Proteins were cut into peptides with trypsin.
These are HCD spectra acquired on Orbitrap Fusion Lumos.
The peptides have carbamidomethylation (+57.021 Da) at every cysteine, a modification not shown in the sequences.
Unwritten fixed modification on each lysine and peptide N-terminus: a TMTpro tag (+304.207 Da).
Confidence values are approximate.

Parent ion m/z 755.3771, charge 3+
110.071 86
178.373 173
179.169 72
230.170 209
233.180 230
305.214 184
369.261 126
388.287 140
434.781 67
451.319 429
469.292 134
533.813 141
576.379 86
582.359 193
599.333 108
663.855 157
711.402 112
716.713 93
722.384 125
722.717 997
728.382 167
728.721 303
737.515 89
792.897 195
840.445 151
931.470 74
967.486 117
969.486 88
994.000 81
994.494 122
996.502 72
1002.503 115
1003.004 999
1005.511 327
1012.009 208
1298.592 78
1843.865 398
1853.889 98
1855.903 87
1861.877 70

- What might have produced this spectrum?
  KMS(+79.97)EMEEEMK - 99%

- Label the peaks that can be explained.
  451.319 y1
582.359 y2
711.402 y3
840.445 y4
969.486 y5
737.515 b1
369.261 b1 2+
434.781 b2 2+
1298.592 y8-H3PO4
469.292 b3-H3PO4 2+
533.813 b4-H3PO4 2+
599.333 b5-H3PO4 2+
663.855 b6-H3PO4 2+
728.382 b7-H3PO4 2+
792.897 b8-H3PO4 2+
722.717 precursor-H3PO4 3+
305.214 intact tag

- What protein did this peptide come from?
  Protein phosphatase 1 regulatory subunit 12B (Ppp1r12b, Q8BG95), residues 939 to 948.